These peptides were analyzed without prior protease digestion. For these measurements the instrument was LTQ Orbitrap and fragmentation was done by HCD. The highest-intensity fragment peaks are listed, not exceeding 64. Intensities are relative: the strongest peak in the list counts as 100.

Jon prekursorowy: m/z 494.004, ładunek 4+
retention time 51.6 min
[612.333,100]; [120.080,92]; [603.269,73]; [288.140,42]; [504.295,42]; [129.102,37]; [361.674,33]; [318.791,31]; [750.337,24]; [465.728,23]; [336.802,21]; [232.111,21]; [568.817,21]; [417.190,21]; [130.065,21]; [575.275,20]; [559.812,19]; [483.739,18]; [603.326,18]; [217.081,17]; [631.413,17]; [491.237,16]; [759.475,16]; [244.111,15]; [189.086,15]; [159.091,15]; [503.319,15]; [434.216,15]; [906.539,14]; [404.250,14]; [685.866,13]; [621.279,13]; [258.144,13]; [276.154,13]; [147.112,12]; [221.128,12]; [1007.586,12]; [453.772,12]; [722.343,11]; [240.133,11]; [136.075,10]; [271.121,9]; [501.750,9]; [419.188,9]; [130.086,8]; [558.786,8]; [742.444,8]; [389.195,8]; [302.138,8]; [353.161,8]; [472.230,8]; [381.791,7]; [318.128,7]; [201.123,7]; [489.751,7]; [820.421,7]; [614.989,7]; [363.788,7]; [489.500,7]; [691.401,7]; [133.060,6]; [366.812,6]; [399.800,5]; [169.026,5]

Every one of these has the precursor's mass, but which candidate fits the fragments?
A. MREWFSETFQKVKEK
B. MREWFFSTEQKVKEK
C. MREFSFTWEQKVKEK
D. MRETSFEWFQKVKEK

A, that is, MREWFSETFQKVKEK. b and y ions matched in the spectrum: 18 for A, 12 for B, 7 for C and 9 for D.

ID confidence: 0.99
Peak labels: [(120.080, "imm(F)"), (129.102, "y1-H2O"), (130.086, "y1-NH3"), (147.112, "y1"), (159.091, "imm(W)"), (189.086, "int(SE-CO)"), (217.081, "int(SE)"), (258.144, "y2-H2O"), (271.121, "b2-NH3"), (276.154, "y2"), (302.138, "b4(2+)"), (318.128, "int(SET)"), (389.195, "a3"), (404.250, "y3"), (417.190, "b3"), (419.188, "b6(2+)"), (453.772, "y7(2+)"), (472.230, "int(REW)"), (489.500, "prec-H2O(4+)"), (489.751, "prec-NH3(4+)"), (503.319, "y4"), (504.295, "y8(2+)"), (559.812, "y9-H2O(2+)"), (568.817, "y9(2+)"), (575.275, "a4"), (603.269, "b4"), (603.326, "y10-H2O(2+)"), (612.333, "y10(2+)"), (631.413, "y5"), (685.866, "y11(2+)"), (722.343, "a5"), (742.444, "y6-NH3"), (750.337, "b5"), (759.475, "y6"), (906.539, "y7"), (1007.586, "y8")]